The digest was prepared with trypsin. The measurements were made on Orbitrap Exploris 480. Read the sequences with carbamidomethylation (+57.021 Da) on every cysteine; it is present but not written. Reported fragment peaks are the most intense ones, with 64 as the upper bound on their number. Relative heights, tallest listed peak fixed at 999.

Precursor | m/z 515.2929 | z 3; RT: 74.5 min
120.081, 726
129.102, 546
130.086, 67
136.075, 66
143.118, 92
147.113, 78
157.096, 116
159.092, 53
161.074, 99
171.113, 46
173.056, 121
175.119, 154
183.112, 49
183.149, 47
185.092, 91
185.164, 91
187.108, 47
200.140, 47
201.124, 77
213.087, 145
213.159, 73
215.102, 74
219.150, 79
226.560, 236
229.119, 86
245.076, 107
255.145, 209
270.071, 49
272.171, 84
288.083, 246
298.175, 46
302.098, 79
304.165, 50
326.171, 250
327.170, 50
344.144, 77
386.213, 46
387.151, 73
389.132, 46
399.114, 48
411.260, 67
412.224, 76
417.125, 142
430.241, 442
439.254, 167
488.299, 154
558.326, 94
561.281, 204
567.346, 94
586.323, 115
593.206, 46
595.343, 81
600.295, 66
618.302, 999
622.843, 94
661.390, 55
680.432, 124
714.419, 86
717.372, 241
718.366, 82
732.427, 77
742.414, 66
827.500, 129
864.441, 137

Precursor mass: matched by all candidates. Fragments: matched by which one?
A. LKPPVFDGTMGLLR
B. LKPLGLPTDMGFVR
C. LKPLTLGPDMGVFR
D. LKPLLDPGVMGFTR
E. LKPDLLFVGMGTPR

Chosen: E (LKPDLLFVGMGTPR).

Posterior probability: 99%
Explained peaks: y1 at 175.119, y2 at 272.171, y4 at 430.241, y5 at 561.281, y6 at 618.302, y7 at 717.372, y8 at 864.441, b5 at 567.346, b6 at 680.432, b7 at 827.500, b11++ at 586.323, y2-NH3 at 255.145, y6-H2O at 600.295, int(VG-CO) at 129.102, int(VG) at 157.096, int(PD-CO) at 185.092, int(DL-CO) at 201.124, int(PD) at 213.087, int(DL) at 229.119, int(FVG) at 304.165, int(PDL) at 326.171, int(PDLL) at 439.254, F immonium at 120.081